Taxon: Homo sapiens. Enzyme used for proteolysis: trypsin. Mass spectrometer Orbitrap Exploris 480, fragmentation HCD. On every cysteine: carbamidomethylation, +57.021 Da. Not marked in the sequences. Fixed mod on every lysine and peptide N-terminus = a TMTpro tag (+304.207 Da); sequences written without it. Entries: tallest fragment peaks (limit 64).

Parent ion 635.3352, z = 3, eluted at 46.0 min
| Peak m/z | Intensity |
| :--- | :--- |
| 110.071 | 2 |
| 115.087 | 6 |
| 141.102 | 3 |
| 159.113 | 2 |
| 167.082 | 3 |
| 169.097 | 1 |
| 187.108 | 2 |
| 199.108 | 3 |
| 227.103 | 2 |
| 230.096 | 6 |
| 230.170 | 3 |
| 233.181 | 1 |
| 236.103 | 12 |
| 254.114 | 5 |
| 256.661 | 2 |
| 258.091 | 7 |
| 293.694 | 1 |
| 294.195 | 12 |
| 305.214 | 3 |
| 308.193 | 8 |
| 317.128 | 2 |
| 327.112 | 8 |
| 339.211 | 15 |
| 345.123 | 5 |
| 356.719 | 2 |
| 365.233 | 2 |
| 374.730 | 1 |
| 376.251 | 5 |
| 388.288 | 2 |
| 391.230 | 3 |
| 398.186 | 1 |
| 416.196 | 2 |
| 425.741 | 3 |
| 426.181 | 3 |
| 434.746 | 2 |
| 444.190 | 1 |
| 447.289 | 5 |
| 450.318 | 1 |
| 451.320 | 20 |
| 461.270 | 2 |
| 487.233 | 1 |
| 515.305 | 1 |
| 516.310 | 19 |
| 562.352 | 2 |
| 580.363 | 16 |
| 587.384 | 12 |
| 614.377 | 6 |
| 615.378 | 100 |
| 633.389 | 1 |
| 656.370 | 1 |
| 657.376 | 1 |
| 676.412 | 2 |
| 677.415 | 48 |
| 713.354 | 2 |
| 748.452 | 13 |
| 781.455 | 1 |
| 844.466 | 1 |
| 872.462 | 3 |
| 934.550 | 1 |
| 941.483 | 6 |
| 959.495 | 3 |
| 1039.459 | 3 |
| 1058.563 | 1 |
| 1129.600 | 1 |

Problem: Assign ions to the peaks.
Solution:
451.320	y1
580.363	y2
677.415	y3
339.211	y3++
748.452	y4
374.730	y4++
934.550	y6
376.251	b1
447.289	b2
713.354	b4
562.352	y2-H2O
516.310	b3-H3PO4
615.378	b4-H3PO4
872.462	b6-H3PO4
959.495	b7-H3PO4
1039.459	b7-H2O
1058.563	b8-H3PO4
1129.600	b9-H3PO4
141.102	internal-AP-CO
159.113	internal-SV-CO
169.097	internal-AP
187.108	internal-SV
199.108	internal-PE-CO
227.103	internal-PE
230.096	internal-PC-CO
258.091	internal-PC
327.112	internal-PCS-H2O
345.123	internal-PCS
444.190	internal-VPCS
305.214	whole tag

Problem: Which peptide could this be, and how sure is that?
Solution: AAS(+79.97)VPCSVAPEK - 99%

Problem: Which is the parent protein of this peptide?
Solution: Protein FAM117A (FAM117A, Q9C073), residues 65 to 76.

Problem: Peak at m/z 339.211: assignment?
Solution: m/z 339.211 corresponds to y3++, i.e. the last 3 residues (PEK), charge 2+.